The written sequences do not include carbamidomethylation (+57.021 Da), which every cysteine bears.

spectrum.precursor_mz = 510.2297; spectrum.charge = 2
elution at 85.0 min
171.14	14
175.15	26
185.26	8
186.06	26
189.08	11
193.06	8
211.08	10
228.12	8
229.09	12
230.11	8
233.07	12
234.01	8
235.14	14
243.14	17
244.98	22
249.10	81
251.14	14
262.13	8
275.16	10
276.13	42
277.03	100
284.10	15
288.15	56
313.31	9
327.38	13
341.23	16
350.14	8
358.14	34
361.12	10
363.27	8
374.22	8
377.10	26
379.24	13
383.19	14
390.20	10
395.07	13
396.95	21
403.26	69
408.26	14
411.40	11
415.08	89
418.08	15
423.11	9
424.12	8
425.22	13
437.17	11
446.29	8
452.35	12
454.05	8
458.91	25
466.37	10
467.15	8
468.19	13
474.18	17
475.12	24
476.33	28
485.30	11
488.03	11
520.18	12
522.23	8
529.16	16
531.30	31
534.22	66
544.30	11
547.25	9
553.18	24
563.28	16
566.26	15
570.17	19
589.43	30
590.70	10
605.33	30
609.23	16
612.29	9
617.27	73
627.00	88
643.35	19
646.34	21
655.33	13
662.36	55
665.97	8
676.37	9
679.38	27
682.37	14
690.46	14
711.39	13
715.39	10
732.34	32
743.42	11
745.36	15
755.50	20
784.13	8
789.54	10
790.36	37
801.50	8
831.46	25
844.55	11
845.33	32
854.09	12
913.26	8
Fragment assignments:
175.15 → y1
288.15 → y2
403.26 → y3
534.22 → y4
605.33 → y5
662.36 → y6
229.09 → b2
358.14 → b3
415.08 → b4
617.27 → b6
732.34 → b7
845.33 → b8
211.08 → b2-H2O
468.19 → b5-H2O
Match: (ac)-ADEGAMDIR
Confidence: secure, 99%
Mods: acetylation on the N-terminus | Chemical formula: C40H66N12O17S | Matched intensity: 29% | Taxon: Leishmania donovani

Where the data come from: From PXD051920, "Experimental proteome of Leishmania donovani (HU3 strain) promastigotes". Source organism: Leishmania donovani. Experimental condition: strain: HU3; material: promastigote cells; time: mid-logarithmic growth phase; medium: RPMI with 10% fetal bovine serum and hemin. Proteolysis: trypsin. Instrument for these spectra: LTQ Orbitrap Velos. Low-resolution MS/MS; allow 0.5 m/z on fragment masses.